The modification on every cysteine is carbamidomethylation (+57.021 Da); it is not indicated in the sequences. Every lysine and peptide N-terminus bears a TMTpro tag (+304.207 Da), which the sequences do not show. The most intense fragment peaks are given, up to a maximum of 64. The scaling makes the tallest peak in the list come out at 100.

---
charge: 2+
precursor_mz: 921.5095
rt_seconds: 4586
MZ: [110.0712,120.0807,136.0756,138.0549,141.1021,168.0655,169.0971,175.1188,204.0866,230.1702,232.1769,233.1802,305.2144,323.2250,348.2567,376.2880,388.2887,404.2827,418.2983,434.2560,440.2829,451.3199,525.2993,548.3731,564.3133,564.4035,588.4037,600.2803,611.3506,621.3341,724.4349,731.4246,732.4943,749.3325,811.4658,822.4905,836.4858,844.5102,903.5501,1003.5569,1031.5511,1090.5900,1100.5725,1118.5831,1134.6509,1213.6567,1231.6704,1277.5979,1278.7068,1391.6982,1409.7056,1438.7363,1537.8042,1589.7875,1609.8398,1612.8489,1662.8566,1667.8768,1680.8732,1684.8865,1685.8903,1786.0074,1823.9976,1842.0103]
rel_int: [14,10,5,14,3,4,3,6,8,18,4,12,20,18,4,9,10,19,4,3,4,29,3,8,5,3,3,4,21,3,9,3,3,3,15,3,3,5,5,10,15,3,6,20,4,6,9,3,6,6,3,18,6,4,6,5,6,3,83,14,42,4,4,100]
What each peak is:
451.3199: y1 +K
611.3506: y2 +C
724.4349: y3 +I
811.4658: y4 +S
1134.6509: y7 +N(-17.03)LL
1278.7068: y9 +GS
1438.7363: y10 +C
404.2827: b1 +V
564.3133: b2 +C
621.3341: b3 +G
1031.5511: b7
1118.5831: b8 +S
1231.6704: b9 +I
1391.6982: b10 +C
1100.5725: b8-18
1213.6567: b9-18
376.2880: a1
1003.5569: a7
1090.5900: a8
1842.0103: precursor
305.2144: whole tag
Peptide matches:
  VCGSN(-17.03)LLSICK (likely, 70%)
  anything else (long shot, 30%)
Precursor neutral mass: 1841.004 Da

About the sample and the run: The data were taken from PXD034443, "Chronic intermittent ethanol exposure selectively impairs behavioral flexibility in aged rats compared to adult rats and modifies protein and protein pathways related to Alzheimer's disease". Taxon: Rattus norvegicus. Sample conditions: material: hippocampus; time: young adult (8 weeks old at start); tmt mix: ethanol gavage and water gavage rats; fraction: 20. Enzyme used for proteolysis: trypsin. The spectra were recorded on Q Exactive HF.